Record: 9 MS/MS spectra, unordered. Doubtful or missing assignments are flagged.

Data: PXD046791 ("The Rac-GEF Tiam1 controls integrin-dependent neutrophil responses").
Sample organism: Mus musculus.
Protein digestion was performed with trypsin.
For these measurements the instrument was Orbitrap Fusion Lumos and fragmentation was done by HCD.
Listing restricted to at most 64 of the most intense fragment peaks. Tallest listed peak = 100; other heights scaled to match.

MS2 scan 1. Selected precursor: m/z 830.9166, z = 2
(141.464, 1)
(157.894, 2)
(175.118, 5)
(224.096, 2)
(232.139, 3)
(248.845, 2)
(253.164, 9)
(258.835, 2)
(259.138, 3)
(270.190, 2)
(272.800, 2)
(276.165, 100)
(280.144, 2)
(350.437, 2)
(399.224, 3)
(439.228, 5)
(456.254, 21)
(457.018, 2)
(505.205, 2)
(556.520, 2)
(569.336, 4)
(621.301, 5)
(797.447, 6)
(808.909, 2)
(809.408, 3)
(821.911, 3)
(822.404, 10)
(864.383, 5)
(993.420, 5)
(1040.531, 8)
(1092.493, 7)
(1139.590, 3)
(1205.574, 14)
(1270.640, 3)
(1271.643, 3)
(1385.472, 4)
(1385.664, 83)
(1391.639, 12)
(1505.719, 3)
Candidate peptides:
* IRADIVENQ[+0.9840]VMDTR (confidence 0.90)
* IRADIVEN[+0.9840]QVMDTR (confidence 0.10)
Mods: deamidation on Q9
Calculated monoisotopic mass: 1659.8250 Da
Matched intensity: 91%
Peak annotations under the best match: y1 175.118 | y2 276.165 | y5 621.301 | y7 864.383 | y8 993.420 | y9 1092.493 | y10 1205.574 | y12 1391.639 | b2 270.190 | b4 456.254 | b5 569.336 | b7 797.447 | b7(2+) 399.224 | b9 1040.531 | b10 1139.590 | b11 1270.640 | b12 1385.664 | y2-17 259.138 | y4-17 505.205 | b2-17 253.164 | b4-17 439.228 | parent-18(2+) 821.911 | parent-17(2+) 822.404 | b11 iso1 1271.643

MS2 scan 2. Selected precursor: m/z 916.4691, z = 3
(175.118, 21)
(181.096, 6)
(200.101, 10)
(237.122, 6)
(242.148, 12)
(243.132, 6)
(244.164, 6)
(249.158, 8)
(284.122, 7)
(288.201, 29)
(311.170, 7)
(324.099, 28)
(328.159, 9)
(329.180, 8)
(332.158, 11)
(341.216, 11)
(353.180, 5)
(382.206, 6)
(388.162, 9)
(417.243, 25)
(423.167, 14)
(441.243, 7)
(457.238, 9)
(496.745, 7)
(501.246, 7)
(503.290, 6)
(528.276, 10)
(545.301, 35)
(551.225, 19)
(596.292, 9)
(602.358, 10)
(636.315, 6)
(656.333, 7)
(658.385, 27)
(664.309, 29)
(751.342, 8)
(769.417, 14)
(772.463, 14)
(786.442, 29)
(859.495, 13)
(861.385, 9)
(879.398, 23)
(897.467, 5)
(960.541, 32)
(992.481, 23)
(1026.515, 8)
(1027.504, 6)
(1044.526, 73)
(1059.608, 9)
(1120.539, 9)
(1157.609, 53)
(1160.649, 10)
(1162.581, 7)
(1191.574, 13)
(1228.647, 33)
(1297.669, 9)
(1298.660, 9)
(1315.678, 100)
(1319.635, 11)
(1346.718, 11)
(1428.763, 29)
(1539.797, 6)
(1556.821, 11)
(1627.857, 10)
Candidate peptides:
* YC[+57.0215]VQLSQIQAQISALEEQLQQ[+0.9840]IR (confidence 0.98)
Mods: carbamidomethylation on C2 and deamidation on Q21
Calculated monoisotopic mass: 2746.3960 Da
Matched intensity: 81%
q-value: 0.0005
Peak annotations: y1 175.118 | y2 288.201 | y3 417.243 | y4 545.301 | y5 658.385 | y6 786.442 | y8 1044.526 | y9 1157.609 | y10 1228.647 | y11 1315.678 | y12 1428.763 | y13 1556.821 | y14 1627.857 | b2 324.099 | b3 423.167 | b4 551.225 | b5 664.309 | b6 751.342 | b7 879.398 | b8 992.481 | b9 1120.539 | b10 1191.574 | b11 1319.635 | y4-17 528.276 | y6-17 769.417 | y7-18 897.467 | y8-18 1026.515 | y8-17 1027.504 | y11-18 1297.669 | y11-17 1298.660 | y13-17 1539.797 | b7-18 861.385 | a5 636.315 | internal-QA 200.101 | internal-QL 242.148 | internal-LE 243.132 | internal-QLS-18 311.170 | internal-QAQ 328.159 | internal-QLS 329.180 | internal-VQL 341.216 | internal-C[+57.0215]VQ 388.162 | internal-QIQA 441.243 | internal-QLSQ 457.238 | internal-C[+57.0215]VQL 501.246

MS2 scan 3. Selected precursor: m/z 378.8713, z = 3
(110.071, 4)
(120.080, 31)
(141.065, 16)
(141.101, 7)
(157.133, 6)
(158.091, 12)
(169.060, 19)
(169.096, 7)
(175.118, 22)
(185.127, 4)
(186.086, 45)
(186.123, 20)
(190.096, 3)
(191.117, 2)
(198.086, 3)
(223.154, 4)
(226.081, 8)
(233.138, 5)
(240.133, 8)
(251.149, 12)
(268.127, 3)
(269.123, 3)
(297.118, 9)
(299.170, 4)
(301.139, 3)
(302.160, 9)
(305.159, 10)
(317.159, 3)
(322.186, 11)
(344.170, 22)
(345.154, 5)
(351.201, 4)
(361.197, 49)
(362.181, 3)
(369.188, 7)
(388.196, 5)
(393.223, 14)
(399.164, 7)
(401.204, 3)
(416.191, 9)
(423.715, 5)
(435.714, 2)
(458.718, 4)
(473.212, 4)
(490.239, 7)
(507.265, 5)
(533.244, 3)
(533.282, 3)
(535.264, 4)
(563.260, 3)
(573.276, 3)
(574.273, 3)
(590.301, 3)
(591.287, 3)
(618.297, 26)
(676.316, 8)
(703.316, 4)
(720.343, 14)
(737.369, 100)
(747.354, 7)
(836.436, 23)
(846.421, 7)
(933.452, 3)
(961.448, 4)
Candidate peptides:
* IANVFT[-18.0106]NAFR (confidence 0.90)
Mods: dehydration on T6
Calculated monoisotopic mass: 1133.5982 Da
Matched intensity: 51%
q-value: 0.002
Peak annotations: y1 175.118 | y2 322.186 | y3 393.223 | y4 507.265 | y5 590.301 | y6 737.369 | y6(2+) 369.188 | y7 836.436 | b2 185.127 | b3 299.170 | y1-17 158.091 | y2-17 305.159 | y4-17 490.239 | y5-17 573.276 | y6-17 720.343 | y8-17 933.452 | a2 157.133 | internal-AN 186.086 | internal-T[-18.0106]N 198.086 | internal-T[-18.0106]NA 269.123 | internal-FT[-18.0106]N 345.154 | internal-FT[-18.0106]NA 416.191 | immonium F 120.080

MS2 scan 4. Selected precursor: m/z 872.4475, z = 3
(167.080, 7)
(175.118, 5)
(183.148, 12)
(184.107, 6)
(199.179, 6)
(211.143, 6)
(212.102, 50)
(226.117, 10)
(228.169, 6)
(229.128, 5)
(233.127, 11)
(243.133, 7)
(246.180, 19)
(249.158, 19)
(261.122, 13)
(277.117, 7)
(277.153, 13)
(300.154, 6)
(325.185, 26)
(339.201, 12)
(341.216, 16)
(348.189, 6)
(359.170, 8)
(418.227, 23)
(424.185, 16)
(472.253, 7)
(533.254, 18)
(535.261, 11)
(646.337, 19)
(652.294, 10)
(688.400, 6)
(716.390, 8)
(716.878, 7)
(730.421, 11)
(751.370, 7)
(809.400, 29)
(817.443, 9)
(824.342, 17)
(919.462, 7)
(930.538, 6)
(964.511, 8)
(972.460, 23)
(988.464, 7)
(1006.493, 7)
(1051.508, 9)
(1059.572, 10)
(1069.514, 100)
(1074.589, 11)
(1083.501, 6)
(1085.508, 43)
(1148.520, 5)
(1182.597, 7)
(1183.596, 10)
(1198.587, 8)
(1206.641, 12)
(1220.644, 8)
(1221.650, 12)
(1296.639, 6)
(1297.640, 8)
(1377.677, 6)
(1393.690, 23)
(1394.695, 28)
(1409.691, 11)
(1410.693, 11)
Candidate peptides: unknown

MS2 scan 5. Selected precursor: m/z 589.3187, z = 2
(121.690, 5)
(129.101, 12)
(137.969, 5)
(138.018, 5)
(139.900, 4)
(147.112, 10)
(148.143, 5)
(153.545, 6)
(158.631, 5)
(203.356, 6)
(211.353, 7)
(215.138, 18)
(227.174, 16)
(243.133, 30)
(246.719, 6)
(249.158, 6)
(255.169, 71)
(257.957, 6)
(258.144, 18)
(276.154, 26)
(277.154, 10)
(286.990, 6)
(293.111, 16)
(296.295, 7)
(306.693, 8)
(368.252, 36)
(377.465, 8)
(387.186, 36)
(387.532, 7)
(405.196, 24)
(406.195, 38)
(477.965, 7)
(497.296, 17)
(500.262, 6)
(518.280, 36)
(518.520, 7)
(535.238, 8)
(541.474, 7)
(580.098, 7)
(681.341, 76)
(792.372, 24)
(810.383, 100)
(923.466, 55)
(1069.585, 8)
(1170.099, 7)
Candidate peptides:
* [+27.9949]-LLLEYLEEK (confidence 0.90)
Mods: formylation on the N-terminus
Calculated monoisotopic mass: 1176.6278 Da
Matched intensity: 83%
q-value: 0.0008
Peak annotations: y1 147.112 | y2 276.154 | y3 405.196 | y4 518.280 | y5 681.341 | y6 810.383 | y7 923.466 | b2 255.169 | b3 368.252 | b4 497.296 | y1-18 129.101 | y2-18 258.144 | y3-18 387.186 | y6-18 792.372 | a2 227.174 | internal-LE-28 215.138 | internal-LE 243.133 | internal-YL-28 249.158 | internal-YL 277.154 | internal-EY 293.111 | internal-LEY 406.195 | internal-EYLE 535.238

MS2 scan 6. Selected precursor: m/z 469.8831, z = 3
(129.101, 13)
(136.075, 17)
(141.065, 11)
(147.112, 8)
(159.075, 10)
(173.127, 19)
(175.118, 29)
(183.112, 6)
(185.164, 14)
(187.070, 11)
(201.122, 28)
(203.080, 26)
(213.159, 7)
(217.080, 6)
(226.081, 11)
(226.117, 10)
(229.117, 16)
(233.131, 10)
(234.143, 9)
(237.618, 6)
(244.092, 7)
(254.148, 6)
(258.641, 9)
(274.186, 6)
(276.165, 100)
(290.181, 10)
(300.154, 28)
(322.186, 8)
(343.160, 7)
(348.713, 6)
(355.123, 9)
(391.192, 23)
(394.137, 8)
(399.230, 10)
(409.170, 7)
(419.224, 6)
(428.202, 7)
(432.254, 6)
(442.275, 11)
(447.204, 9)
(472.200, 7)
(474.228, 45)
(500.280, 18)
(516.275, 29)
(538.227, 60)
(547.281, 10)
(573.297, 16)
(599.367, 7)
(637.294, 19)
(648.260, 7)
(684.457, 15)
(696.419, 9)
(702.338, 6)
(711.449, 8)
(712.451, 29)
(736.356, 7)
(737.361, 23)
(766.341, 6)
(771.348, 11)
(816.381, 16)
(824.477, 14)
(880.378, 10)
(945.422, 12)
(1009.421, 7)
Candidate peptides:
* ADIVENQ[+0.9840]VM[+15.9949]DTR (confidence 0.85)
* ADIVEN[+0.9840]QVM[+15.9949]DTR (confidence 0.15)
Mods: deamidation on Q7 and oxidation on M9
Calculated monoisotopic mass: 1406.6348 Da
Matched intensity: 45%
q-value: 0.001
Peak annotations under the best match: y1 175.118 | y2 276.165 | y3 391.192 | y4 538.227 | y5 637.294 | y6 766.341 | y7 880.378 | y8 1009.421 | b2 187.070 | b3 300.154 | b7 771.348 | y4-64 474.228 | y5-64 573.297 | y6-64 702.338 | y7-64 816.381 | y8-64 945.422 | a2 159.075 | internal-VEN 343.160 | internal-VENQ[+0.9840] 472.200

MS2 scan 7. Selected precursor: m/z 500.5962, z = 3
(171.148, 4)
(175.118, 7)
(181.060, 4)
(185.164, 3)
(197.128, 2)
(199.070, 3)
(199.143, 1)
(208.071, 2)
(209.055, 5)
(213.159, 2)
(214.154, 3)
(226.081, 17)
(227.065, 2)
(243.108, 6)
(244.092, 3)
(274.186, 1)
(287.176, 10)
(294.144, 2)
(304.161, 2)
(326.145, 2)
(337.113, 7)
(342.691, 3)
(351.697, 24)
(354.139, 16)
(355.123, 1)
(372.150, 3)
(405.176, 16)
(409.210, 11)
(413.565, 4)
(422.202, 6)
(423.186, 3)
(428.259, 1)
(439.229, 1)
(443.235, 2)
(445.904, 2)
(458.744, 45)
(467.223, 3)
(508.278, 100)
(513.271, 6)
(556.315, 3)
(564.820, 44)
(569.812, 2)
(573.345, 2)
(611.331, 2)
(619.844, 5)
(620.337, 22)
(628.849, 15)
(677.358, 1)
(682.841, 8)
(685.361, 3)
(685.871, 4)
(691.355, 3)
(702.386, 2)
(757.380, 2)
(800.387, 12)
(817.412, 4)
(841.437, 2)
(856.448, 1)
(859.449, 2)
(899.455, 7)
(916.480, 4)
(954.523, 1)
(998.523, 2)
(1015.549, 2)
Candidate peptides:
* Q[+0.9840]NQIVVDEIRER (confidence 0.98)
Mods: deamidation on Q1
Calculated monoisotopic mass: 1498.7740 Da
Matched intensity: 81%
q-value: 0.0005
Peak annotations: y1 175.118 | y2 304.161 | y4 573.345 | y4(2+) 287.176 | y5 702.386 | y5(2+) 351.697 | y6 817.412 | y6(2+) 409.210 | y7 916.480 | y7(2+) 458.744 | y8 1015.549 | y8(2+) 508.278 | y9(2+) 564.820 | y10(2+) 628.849 | y11(2+) 685.871 | b2 244.092 | b3 372.150 | y3-17 443.235 | y4-17 556.315 | y5-17 685.361 | y5-18(2+) 342.691 | y6-17 800.387 | y7-17 899.455 | y8-17 998.523 | y10-18(2+) 619.844 | y10-17(2+) 620.337 | y11-17(2+) 677.358 | b2-18 226.081 | b2-17 227.065 | b3-18 354.139 | b3-17 355.123 | b4-18 467.223 | internal-VV-28 171.148 | internal-IV-28 185.164 | internal-VV 199.143 | internal-IV 213.159 | internal-NQ 243.108

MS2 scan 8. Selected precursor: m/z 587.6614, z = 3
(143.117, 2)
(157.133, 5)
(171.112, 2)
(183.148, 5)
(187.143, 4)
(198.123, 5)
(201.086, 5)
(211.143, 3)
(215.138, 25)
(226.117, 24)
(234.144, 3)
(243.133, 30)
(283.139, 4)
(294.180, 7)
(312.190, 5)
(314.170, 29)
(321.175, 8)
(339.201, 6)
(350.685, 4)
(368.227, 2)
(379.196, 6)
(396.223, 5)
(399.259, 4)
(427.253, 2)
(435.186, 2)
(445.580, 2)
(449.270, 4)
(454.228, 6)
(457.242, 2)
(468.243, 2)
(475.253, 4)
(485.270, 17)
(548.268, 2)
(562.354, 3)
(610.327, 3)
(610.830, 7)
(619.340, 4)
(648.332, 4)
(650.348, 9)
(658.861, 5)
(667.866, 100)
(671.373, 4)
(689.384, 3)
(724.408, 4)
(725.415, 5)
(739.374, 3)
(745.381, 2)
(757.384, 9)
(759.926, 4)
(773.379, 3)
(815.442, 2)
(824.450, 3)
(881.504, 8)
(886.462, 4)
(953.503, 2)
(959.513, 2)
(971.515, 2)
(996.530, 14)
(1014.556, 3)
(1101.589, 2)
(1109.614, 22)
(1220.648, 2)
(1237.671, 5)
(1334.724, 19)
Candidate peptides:
* IEAIPQIDK[+27.9949]YLKSSK (confidence 0.90)
Mods: formylation on K9
Calculated monoisotopic mass: 1759.9720 Da
Matched intensity: 75%
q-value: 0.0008
Peak annotations: y2 234.144 | y3 321.175 | y4 449.270 | y5 562.354 | y6 725.415 | y7 881.504 | y8 996.530 | y9 1109.614 | y10 1237.671 | y10(2+) 619.340 | y11 1334.724 | y11(2+) 667.866 | y12(2+) 724.408 | y13(2+) 759.926 | y14(2+) 824.450 | b2 243.133 | b3 314.170 | b4 427.253 | y10-17 1220.648 | y10-17(2+) 610.830 | y11-18(2+) 658.861 | y14-18(2+) 815.442 | a2 215.138 | a4 399.259 | internal-IP-28 183.148 | internal-PQ-28 198.123 | internal-EA 201.086 | internal-IP 211.143 | internal-PQ 226.117 | internal-IPQ 339.201 | internal-DK[+27.9949]Y 435.186 | internal-PQID 454.228 | internal-IDK[+27.9949]Y 548.268 | internal-PQIDK[+27.9949]Y 773.379

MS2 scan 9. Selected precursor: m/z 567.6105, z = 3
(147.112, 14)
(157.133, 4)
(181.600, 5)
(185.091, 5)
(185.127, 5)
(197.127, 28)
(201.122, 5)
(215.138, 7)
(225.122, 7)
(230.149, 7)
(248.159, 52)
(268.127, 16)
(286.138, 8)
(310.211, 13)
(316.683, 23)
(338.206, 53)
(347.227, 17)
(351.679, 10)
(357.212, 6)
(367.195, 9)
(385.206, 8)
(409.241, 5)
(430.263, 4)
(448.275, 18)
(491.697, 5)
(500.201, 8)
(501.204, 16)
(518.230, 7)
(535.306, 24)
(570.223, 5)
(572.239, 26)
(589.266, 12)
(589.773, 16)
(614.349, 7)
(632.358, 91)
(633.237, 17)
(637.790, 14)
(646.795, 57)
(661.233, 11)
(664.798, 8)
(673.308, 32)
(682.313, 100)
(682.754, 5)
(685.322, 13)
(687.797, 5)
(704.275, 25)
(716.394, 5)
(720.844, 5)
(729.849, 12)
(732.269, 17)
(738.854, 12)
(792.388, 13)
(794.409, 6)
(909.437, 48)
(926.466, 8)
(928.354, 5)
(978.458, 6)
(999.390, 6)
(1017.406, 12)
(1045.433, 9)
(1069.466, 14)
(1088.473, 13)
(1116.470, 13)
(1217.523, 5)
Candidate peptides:
* [-18.0106]-ELLANRDDC[+57.0215]PSTVTK (confidence 0.75)
Peak annotations: y1 147.112 | y2 248.159 | y3 347.227 | y4 448.275 | y5 535.306 | y6 632.358 | y6(2+) 316.683 | y7 792.388 | y10(2+) 589.773 | y11(2+) 646.795 | y12(2+) 682.313 | y13(2+) 738.854 | b2 225.122 | b3 338.206 | b4 409.241 | b7 794.409 | b8 909.437 | b9 1069.466 | y2-18 230.149 | y4-18 430.263 | y6-18 614.349 | y11-18(2+) 637.790 | y12-18(2+) 673.308 | y13-18(2+) 729.849 | a2 197.127 | a3 310.211 | internal-LA-28 157.133 | internal-PS 185.091 | internal-LA 185.127 | internal-TV 201.122 | internal-PST-18 268.127 | internal-PST 286.138 | internal-PSTV 385.206 | internal-NRDD 501.204